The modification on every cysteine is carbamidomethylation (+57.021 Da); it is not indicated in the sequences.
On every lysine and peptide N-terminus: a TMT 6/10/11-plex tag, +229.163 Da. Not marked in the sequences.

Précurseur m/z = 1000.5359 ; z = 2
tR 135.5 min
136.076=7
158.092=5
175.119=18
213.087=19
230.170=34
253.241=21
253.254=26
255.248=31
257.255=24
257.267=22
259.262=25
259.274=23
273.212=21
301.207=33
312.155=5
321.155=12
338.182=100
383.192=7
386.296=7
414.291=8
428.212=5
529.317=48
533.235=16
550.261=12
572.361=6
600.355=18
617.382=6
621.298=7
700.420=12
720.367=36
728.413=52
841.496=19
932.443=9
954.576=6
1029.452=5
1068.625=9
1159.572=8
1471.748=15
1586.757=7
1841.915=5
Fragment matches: imm Y 136.076; y1-NH3 158.092; y1 175.119; internal PD 213.087; whole tag 230.170; a1 273.212; b1 301.207; internal PDV 312.155; y2-NH3 321.155; y2 338.182; internal PDVA 383.192; a2 386.296; b2 414.291; internal IDAQ 428.212; b3 529.317; y4-NH3 533.235; y4 550.261; a4 572.361; b4 600.355; y5 621.298; a5 700.420; y6 720.367; b5 728.413; b6 841.496; y8 932.443; b7 954.576; y9-NH3 1029.452; b8 1068.625; y10 1159.572; y13 1471.748
Assignment: AIDAQILNPDVAPDYR - 99%
PTMs: only the fixed ones
Elemental formula: C86[13C]4H143N22[15N]O28
Cleavages seen: 13 of 15
Organism: Mytilus galloprovincialis
Observed mass: 1999.057 Da
Stretches of unproven order: P9-D10, P13-D14

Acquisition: Sample species: Mytilus galloprovincialis. Recorded for this sample: material: oocytes; multiplexed conditions: seawater control, DMSO 1.5 M, ethylene glycol 1.5 M, each cryoprotectant with flash freezing or monitored slow freezing; fraction: 3. Cleavage enzyme: trypsin. What were the spectra measured on? LTQ Orbitrap Elite.